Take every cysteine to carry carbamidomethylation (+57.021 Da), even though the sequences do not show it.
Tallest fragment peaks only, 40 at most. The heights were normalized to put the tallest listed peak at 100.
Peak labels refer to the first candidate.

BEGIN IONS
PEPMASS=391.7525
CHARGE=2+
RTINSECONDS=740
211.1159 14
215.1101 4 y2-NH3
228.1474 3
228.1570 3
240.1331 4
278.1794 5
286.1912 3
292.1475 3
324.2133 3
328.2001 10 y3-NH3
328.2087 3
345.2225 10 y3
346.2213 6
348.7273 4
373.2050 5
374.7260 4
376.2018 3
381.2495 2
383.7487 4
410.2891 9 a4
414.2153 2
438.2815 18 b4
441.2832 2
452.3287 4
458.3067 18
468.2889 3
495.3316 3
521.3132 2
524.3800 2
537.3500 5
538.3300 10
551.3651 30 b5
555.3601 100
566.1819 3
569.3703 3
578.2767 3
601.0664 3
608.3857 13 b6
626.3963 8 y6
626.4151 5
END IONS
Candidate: RIPAIGR
Posterior probability: 95%
Calculated mass: 781.4923 Da | Mass error: -2.3 ppm | Explained intensity: 30% | Bonds covered: 4 of 6 | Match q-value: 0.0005 | Protein: ATP-dependent Clp protease ATP-binding subunit ClpA (SAMN05444388_104303, A0A1M5MU21) | Location: 175-181 | Precursor neutral mass: 781.490 Da

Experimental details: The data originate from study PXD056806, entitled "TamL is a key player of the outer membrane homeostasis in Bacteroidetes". The sample comes from Flavobacterium johnsoniae. Sample conditions: medium: CYE medium. The proteins were cleaved with trypsin. Instrument: timsTOF Pro.